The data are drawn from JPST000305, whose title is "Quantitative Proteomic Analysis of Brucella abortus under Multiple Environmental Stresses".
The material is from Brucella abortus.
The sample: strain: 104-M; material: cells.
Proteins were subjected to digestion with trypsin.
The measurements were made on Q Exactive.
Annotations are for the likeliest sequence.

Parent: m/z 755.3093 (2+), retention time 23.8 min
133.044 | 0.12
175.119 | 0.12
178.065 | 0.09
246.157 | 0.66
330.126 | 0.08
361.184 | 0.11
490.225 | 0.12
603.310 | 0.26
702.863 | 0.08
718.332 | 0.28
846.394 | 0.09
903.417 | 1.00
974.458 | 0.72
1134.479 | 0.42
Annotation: 175.119 (y(1) +R), 246.157 (y(2) +A), 361.184 (y(3) +D), 490.225 (y(4) +E), 603.310 (y(5) +I), 718.332 (y(6) +D), 846.394 (y(7) +Q), 903.417 (y(8) +G), 974.458 (y(9) +A), 1134.479 (y(10) +C[Carbamidomethyl]), 133.044 (imm. C(cam))
Best hit: AGSC[Carbamidomethyl]C[Carbamidomethyl]AGQDIEDAR
Conf.: near certain, 99%
Elemental formula: C56H92N20O25S2; Theoretical neutral mass: 1508.5984 Da; Precursor mass error: +3.7 ppm; Matched intensity: 94%; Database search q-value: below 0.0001; Taxon: Brucella abortus; Order not fixed by the main ion series: A1-C4